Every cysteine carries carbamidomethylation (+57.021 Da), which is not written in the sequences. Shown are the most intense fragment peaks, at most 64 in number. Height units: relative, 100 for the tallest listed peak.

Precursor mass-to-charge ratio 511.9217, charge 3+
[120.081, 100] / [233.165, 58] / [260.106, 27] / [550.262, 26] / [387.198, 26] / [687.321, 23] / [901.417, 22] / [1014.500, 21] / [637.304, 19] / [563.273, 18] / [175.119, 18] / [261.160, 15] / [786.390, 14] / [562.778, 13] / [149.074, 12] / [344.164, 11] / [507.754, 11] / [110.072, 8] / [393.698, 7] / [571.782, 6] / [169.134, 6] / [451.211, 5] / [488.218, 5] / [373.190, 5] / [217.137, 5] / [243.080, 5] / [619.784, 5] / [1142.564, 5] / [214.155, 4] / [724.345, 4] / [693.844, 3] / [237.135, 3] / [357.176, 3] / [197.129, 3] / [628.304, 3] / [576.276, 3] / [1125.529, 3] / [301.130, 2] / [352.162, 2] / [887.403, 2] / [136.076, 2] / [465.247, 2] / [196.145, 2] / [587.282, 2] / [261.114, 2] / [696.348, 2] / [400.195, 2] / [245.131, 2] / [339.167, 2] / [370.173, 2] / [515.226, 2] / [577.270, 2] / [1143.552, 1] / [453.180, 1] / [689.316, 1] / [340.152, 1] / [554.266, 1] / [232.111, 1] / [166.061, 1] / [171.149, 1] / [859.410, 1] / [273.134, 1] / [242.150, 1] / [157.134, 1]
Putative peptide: FLMQIDVHYPDR
Posterior probability: 99%
PTMs: none | Chemical formula: C70H104N18O19S | Monoisotopic mass: 1532.7446 Da | Precursor mass error: -0.9 ppm | Backbone bonds with an ion: 10 of 11 | Measured neutral mass: 1532.743 Da | Order not fixed by the main ion series: P10-D11
Interpreted peaks: y1 +R 175.119, y3 +PD 387.198, y4 +Y 550.262, y5 +H 687.321, y5^2 344.164, y6 +V 786.390, y6^2 393.698, y7 +D 901.417, y7^2 451.211, y8 +I 1014.500, y8^2 507.754, y9 +Q 1142.564, y9^2 571.782, y10^2 +M 637.304, y11^2 +L 693.844, b2 +FL 261.160, y3-NH3 370.173, y9-NH3 1125.529, y9-H2O^2 562.778, y9-NH3^2 563.273, y10-H2O^2 628.304, a2 233.165, internal QI-CO 214.155, internal LM-CO 217.137, internal MQ-CO 232.111, internal VH 237.135, internal QI 242.150, internal LM 245.131, internal MQ 260.106, internal HY-CO 273.134, internal HY 301.130, internal DVH 352.162, internal QID 357.176, internal LMQ 373.190, internal VHY 400.195, internal IDVH 465.247, internal MQID 488.218, internal DVHY 515.226, imm. H 110.072, imm. F 120.081, imm. Y 136.076

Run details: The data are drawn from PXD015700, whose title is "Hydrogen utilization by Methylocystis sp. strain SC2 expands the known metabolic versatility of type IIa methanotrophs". The specimen is from Methylocystis hydrogenophila. Experimental condition: strain: SC2; material: cells. Proteolytic enzyme: trypsin. Mass spectrometer: Q Exactive.